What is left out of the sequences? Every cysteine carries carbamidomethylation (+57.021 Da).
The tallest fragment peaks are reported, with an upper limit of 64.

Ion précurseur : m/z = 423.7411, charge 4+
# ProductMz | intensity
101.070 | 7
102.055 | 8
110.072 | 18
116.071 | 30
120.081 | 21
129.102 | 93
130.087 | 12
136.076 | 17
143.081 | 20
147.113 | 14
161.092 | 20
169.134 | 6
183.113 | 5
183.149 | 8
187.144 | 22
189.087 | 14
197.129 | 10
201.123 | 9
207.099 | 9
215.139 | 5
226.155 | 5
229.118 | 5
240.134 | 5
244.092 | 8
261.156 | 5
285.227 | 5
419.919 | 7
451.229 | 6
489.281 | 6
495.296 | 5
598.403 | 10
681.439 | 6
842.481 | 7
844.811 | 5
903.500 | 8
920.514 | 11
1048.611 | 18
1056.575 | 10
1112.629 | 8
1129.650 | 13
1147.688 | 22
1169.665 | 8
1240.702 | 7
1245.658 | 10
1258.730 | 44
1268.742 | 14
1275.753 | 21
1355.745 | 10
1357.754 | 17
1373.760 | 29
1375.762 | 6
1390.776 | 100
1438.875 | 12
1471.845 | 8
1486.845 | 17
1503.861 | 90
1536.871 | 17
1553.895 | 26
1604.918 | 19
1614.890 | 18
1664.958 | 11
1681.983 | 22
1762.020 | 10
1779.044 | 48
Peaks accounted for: y1 147.113, y2 261.156, y9 1147.688, y10 1275.753, y11 1390.776, y12 1503.861, y13 1604.918, b2 189.087, y1-H2O 129.102, y1-NH3 130.087, y7-NH3 903.500, y10-NH3 1258.730, y11-NH3 1373.760, y12-NH3 1486.845, a2 161.092, internal-TL-CO 187.144, internal-TL-H2O 197.129, internal-LD-CO 201.123, internal-TL 215.139, internal-LD 229.118, internal-DQ 244.092, immonium Q 101.070, immonium E 102.055, immonium F 120.081
Peptide candidates:
- STLDQVKKRFEVNK [99%]
Modified residues: none; Precursor mass error: -0.8 ppm; Order not shown by the fragments: V6-V12

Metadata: Organism(s): Mus musculus. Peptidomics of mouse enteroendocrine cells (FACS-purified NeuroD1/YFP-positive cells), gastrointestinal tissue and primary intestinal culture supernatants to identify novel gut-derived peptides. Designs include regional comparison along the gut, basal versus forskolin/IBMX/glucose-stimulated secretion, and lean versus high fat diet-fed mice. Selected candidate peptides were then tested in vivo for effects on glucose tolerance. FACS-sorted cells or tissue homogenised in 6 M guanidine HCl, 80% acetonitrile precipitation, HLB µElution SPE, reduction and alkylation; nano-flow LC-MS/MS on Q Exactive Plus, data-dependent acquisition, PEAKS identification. No protease was added before measurement.